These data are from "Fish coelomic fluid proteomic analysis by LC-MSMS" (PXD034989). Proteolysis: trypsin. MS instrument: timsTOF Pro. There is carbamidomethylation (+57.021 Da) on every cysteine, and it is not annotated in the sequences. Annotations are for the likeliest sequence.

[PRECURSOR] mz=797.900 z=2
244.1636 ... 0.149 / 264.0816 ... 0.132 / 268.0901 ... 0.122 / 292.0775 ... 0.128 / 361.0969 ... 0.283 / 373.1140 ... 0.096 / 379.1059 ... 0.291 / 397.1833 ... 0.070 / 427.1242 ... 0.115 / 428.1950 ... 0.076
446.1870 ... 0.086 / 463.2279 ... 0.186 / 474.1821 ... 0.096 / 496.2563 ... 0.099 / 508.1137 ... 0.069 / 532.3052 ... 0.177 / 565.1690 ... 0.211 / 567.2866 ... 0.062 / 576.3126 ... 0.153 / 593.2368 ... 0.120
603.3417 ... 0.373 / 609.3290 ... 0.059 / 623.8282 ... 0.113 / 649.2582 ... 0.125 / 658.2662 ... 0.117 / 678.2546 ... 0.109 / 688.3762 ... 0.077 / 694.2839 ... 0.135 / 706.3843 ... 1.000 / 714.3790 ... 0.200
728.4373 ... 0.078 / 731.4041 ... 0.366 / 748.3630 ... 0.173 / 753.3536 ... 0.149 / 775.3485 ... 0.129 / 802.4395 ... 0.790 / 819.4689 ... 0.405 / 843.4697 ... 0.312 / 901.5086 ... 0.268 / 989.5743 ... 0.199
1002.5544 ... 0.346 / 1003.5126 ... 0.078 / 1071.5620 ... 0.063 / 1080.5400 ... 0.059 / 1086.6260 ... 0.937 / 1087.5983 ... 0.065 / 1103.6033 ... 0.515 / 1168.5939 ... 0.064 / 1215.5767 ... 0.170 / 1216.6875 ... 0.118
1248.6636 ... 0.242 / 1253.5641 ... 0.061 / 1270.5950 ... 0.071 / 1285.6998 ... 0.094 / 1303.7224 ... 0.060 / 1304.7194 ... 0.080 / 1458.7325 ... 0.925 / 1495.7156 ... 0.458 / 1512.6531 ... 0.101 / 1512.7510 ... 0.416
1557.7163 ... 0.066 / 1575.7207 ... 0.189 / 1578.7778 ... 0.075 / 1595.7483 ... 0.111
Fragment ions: 532.3052 (y6) | 603.3417 (y7 +A) | 731.4041 (y8 +Q) | 802.4395 (y9 +A) | 901.5086 (y10 +V) | 1002.5544 (y11 +T) | 1103.6033 (y12 +T) | 1216.6875 (y13 +L) | 1303.7224 (y14 +S) | 292.0775 (b2 +CM) | 379.1059 (b3 +S) | 593.2368 (b5 +LT) | 694.2839 (b6 +T) | 714.3790 (y8-17) | 1285.6998 (y14-18) | 361.0969 (b3-18) | 474.1821 (b4-18) | 775.3485 (b7-18) | 264.0816 (a2) | 1304.7194 (y14 isotope)
Matches:
#1 CMSLTTVAQAGGISAK	99%
Formula: C65H115N19O23S2
Explained intensity: 35%
Cleavages seen: 9 of 15
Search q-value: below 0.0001
Measured neutral mass: 1593.785 Da
Order not shown by the fragments: C1-M2, G11-K16